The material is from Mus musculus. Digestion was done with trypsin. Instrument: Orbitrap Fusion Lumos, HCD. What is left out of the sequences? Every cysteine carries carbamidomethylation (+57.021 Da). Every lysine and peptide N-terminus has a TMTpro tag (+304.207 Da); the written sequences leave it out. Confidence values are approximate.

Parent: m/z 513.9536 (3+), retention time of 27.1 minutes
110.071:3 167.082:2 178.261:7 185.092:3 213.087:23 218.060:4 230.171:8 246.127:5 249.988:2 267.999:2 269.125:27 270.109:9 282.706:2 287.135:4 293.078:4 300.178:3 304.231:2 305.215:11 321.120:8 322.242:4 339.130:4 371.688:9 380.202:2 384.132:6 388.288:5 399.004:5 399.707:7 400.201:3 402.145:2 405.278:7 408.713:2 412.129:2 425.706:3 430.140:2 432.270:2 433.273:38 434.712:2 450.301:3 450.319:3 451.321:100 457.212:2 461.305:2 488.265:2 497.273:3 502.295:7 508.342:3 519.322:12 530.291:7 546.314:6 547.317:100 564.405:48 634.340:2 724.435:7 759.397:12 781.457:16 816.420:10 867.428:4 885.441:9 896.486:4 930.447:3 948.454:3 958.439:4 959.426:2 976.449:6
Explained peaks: 185.092 [int. PD-28]; 213.087 [int. PD]; 218.060 [int. GC]; 270.109 [int. PDG]; 282.706 [y_2^2]; 305.215 [tag ion]; 405.278 [a_1]; 430.140 [int. PDGC]; 433.273 [b_1]; 451.321 [y_1]; 488.265 [y_6-18^2]; 497.273 [y_6^2]; 519.322 [a_2]; 530.291 [b_2-17]; 547.317 [b_2]; 564.405 [y_2]; 724.435 [y_3]; 759.397 [b_4]; 781.457 [y_4]; 816.420 [b_5]; 896.486 [y_5]; 948.454 [a_6]; 958.439 [b_6-18]; 959.426 [b_6-17]; 976.449 [b_6]
Rank 1: QNPDGCLK, almost certain
PTMs: only the fixed ones
Elemental formula: C53[13C]14H112N14[15N]4O20S
Precursor error: +1.1 ppm
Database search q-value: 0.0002
Measured neutral mass: 1538.839 Da